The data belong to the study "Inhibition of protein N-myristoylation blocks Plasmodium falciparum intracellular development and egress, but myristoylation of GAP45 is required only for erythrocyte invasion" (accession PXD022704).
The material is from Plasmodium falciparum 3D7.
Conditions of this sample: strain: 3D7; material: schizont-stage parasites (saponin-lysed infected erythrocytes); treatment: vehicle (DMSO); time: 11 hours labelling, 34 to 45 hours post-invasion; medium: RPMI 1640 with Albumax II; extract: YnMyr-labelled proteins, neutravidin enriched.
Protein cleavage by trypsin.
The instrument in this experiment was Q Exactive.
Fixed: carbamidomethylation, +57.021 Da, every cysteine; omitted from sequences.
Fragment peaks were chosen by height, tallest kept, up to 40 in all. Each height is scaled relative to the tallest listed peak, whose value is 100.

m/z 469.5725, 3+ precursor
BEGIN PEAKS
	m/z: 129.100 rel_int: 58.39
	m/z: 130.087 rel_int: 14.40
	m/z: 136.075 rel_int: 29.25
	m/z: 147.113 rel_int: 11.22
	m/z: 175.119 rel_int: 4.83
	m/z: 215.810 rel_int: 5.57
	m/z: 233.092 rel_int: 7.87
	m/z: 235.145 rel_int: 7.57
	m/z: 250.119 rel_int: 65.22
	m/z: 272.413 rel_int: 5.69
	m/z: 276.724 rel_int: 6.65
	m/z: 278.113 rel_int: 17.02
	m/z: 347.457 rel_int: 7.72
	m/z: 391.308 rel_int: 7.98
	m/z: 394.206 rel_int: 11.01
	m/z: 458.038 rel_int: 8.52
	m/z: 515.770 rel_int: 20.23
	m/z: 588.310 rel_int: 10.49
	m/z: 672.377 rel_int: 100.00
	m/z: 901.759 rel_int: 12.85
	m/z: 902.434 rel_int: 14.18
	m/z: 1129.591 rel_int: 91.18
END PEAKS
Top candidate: NYVKDDNRPSAK
Est. probability: 0.99
PTMs: none | Chemical formula: C59H95N19O21 | Share of listed intensity explained: 72% | From protein: Uncharacterized protein (PF3D7_0420600, A0A146LZZ4) | Observed mass: 1405.696 Da | Order not fixed by the main ion series: N1-Y2, N7-A11
Annotated peaks: 130.087 [y1-NH3] | 136.075 [Imm-Y] | 147.113 [y1] | 250.119 [a2] | 278.113 [b2] | 394.206 [y7++] | 515.770 [y9++] | 672.377 [y6] | 902.434 [y8] | 1129.591 [y10]